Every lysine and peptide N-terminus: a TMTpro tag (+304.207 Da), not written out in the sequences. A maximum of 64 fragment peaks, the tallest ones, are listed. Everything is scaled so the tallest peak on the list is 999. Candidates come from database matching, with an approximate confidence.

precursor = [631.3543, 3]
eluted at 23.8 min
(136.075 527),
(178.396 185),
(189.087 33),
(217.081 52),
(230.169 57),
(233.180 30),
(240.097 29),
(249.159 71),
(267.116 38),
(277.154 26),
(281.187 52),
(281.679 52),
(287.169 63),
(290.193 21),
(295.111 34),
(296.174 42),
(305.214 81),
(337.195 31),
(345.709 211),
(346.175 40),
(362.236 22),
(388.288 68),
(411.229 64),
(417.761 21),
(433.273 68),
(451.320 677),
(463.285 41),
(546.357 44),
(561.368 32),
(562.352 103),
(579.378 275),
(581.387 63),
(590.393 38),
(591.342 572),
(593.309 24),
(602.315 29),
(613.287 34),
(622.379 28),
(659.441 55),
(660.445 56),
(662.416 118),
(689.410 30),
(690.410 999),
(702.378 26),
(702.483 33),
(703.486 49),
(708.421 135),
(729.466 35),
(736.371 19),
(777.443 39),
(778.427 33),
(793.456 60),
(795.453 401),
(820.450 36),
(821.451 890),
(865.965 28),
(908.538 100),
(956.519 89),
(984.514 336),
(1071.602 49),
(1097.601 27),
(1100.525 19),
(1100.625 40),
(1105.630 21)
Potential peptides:
  GTQVMYISEQK [0.99]
Elemental formula: C71[13C]14H140N16[15N]4O25S
Error: +2.1 ppm
Share of listed intensity explained: 81%
Backbone bonds with an ion: 10 of 10
Protein: LSM complex subunit LSM6 (LSM6, Q06406)
Species: Saccharomyces cerevisiae
Precursor neutral mass: 1891.041 Da
Assignments: 451.320 -> y1+, 579.378 -> y2+, 290.193 -> y2++, 708.421 -> y3+, 795.453 -> y4+, 908.538 -> y5+, 1071.602 -> y6+, 362.236 -> b1+, 463.285 -> b2+, 591.342 -> b3+, 690.410 -> b4+, 821.451 -> b5+, 984.514 -> b6+, 1097.601 -> b7+, 561.368 -> y2-H2O+, 562.352 -> y2-NH3+, 281.679 -> y2-NH3++, 345.709 -> y3-H2O++, 777.443 -> y4-H2O+, 778.427 -> y4-NH3+, 593.309 -> y7-NH3++, 662.416 -> a4+, 793.456 -> a5+, 956.519 -> a6+, 189.087 -> SE-CO internal, 217.081 -> SE internal, 249.159 -> YI-CO internal, 267.116 -> MY-CO internal, 277.154 -> YI internal, 295.111 -> MY internal, 136.075 -> Y immonium, 305.214 -> whole tag

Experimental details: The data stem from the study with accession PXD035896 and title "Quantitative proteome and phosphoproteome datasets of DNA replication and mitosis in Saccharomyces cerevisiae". The sample is from Saccharomyces cerevisiae. Sample conditions: strain: W303; material: cells; genotype: wild type; medium: YEPD (yeast extract, peptone, glucose); method: TMT isobaric labelling. Protease: trypsin. Fragmentation technique: HCD.